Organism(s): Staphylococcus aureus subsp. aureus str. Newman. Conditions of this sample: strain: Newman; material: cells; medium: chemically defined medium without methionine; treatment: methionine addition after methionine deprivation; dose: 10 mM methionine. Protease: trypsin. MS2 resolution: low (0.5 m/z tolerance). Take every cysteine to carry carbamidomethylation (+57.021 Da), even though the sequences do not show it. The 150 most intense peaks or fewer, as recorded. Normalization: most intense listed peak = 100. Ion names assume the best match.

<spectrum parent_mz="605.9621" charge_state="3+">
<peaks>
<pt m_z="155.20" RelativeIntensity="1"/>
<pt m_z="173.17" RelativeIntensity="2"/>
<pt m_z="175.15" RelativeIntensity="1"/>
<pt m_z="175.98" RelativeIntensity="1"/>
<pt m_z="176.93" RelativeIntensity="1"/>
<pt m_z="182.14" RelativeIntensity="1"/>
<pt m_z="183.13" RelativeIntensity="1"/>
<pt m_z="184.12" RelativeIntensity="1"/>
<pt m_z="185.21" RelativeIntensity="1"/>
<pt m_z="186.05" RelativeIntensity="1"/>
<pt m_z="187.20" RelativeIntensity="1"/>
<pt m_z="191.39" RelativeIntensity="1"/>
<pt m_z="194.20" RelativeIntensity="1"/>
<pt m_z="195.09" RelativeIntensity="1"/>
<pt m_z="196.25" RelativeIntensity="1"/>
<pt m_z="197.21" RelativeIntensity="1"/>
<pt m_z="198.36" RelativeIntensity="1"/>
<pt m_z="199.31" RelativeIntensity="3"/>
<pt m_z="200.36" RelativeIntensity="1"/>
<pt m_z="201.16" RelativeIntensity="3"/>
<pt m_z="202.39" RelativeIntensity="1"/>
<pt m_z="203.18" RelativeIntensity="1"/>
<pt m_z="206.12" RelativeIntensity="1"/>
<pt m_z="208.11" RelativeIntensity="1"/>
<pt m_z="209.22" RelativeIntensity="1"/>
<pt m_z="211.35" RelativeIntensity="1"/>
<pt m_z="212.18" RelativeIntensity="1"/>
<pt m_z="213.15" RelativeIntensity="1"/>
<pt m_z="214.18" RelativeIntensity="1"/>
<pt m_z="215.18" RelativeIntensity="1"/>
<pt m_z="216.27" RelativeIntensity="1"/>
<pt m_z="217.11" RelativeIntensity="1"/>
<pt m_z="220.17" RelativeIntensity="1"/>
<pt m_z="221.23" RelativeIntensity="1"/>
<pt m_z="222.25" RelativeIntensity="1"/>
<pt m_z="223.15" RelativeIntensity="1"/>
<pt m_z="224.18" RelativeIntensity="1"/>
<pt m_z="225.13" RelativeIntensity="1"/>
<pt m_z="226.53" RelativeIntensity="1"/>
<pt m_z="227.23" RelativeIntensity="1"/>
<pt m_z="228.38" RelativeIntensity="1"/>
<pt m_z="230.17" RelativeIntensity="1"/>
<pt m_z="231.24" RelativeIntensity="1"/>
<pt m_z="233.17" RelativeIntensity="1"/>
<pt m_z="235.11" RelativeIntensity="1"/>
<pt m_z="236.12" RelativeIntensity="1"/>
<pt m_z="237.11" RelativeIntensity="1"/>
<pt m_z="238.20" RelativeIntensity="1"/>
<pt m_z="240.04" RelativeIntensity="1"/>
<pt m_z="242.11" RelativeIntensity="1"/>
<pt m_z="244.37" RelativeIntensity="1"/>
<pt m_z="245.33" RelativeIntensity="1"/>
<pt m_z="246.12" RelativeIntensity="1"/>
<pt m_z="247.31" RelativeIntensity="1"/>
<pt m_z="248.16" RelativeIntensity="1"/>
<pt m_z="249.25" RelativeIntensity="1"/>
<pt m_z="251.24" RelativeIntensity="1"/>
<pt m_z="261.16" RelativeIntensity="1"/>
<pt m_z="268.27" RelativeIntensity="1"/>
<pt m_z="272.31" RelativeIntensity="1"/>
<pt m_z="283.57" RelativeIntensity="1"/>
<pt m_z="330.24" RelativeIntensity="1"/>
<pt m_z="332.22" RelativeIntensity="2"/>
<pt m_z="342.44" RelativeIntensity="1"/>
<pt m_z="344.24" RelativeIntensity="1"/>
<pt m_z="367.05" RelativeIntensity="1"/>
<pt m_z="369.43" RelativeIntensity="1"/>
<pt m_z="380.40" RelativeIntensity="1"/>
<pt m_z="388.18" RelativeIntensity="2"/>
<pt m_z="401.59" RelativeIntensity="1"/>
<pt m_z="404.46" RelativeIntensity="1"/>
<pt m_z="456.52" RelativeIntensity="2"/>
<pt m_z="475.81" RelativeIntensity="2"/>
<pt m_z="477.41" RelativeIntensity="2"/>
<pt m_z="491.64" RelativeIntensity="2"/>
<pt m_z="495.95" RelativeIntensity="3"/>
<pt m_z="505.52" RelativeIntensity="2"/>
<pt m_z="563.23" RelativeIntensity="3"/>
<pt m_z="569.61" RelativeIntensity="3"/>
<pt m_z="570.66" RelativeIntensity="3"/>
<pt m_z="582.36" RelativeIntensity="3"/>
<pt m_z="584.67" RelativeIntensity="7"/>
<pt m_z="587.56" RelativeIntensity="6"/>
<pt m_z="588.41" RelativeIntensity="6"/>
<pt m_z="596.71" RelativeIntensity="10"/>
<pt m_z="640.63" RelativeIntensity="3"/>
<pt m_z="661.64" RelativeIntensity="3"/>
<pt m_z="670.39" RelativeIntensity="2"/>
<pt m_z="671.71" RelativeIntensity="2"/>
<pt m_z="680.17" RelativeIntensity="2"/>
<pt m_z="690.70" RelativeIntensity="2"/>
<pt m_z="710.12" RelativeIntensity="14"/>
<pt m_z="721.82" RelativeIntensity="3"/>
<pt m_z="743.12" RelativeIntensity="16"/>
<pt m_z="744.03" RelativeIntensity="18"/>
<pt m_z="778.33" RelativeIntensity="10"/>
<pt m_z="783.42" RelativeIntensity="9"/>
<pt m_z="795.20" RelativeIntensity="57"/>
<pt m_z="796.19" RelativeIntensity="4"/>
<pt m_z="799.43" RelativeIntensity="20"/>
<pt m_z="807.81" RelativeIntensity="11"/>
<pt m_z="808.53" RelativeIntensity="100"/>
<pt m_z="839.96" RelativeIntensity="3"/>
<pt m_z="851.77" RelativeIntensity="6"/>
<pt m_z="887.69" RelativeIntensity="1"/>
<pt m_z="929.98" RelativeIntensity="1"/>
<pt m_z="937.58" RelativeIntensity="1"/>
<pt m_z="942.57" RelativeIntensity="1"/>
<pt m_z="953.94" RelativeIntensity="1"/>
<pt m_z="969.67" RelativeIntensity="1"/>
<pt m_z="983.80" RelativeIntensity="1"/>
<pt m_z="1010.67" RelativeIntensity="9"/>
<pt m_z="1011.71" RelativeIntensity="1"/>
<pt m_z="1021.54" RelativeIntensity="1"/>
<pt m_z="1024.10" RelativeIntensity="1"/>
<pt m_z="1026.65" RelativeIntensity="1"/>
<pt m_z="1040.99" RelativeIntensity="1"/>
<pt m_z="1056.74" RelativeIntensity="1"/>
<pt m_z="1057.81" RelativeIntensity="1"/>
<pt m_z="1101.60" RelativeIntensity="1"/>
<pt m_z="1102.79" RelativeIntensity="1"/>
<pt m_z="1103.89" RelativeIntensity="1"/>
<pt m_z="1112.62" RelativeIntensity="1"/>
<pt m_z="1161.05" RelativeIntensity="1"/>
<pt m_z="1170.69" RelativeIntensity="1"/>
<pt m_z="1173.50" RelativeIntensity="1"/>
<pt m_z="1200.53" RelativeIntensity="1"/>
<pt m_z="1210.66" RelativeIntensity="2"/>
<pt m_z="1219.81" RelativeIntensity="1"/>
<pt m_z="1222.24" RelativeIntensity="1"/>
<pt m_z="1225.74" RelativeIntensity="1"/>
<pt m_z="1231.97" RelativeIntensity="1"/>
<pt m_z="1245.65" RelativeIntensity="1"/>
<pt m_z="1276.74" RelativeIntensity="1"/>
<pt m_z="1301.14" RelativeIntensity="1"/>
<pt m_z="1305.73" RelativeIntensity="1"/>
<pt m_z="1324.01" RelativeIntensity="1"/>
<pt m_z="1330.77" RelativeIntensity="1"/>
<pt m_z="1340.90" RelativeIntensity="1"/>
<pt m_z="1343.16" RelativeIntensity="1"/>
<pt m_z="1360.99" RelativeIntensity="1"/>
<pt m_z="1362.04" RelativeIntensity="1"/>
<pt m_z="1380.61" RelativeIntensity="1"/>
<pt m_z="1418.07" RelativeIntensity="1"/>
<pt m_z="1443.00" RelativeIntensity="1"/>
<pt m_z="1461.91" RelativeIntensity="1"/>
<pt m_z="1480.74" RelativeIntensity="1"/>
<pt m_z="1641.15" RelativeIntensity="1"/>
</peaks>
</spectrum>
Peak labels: 456.52 [y4], 1210.66 [y10], 670.39 [y11 2+ +E], 744.03 [y12 2+ +F], 808.53 [y13 2+ +E], 201.16 [b2 +TV], 596.71 [y10-H2O 2+], 799.43 [y13-H2O 2+], 588.41 [b5-H2O], 671.71 [b11-H2O 2+]
Matches:
1) TVEFEPYEHIDGMIK[Label:13C(6)15N(2)] (85%)
Modifications: a heavy SILAC label on K15
Molecular formula: C76[13C]6H122N16[15N]2O26S
Calculated mass: 1814.8640 Da
Explained intensity: 41%
From protein: Uncharacterized protein (NWMN_0530, A0A0H3KEM8)
Protein positions: 89-103
Species: Staphylococcus aureus
Observed mass: 1814.864 Da